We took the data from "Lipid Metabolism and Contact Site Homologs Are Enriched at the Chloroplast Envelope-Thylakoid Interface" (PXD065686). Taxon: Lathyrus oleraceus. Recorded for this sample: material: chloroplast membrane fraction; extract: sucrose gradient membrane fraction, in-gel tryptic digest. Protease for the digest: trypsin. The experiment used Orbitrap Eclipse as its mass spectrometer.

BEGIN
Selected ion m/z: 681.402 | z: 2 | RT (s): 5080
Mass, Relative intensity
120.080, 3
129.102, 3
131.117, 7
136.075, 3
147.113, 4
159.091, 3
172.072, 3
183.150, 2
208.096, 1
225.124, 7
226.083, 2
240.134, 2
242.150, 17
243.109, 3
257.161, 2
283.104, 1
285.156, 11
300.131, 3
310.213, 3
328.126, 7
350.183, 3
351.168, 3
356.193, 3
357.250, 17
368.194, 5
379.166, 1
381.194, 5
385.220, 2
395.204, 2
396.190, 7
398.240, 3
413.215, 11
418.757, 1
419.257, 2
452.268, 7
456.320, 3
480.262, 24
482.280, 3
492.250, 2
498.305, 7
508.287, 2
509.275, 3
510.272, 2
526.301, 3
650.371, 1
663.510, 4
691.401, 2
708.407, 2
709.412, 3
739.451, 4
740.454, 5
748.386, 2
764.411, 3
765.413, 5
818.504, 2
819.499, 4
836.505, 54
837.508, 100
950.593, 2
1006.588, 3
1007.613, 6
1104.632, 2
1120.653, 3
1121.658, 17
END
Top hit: LQNGIPPWVPLK (prob. 0.99)
Mods: none | Formula: C66H104N16O15 | Calculated monoisotopic mass: 1360.7867 Da | Explained intensity: 47% | Stretches of unproven order: L1-Q2, P7-W8, P10-L11
Peak identities:
y1-H2O: 129.102
y1: 147.113
W immonium: 159.091
b2-NH3: 225.124
b2: 242.150
int NGI: 285.156
int QNG: 300.131
int VPL: 310.213
b3: 356.193
y3: 357.250
int PPW: 381.194
a4: 385.220
b4-H2O: 395.204
b4-NH3: 396.190
b4: 413.215
y7²⁺: 418.757
y4: 456.320
int PPWV: 480.262
a5: 498.305
b5-H2O: 508.287
b5-NH3: 509.275
b5: 526.301
y6: 739.451
y7: 836.505
y10: 1120.653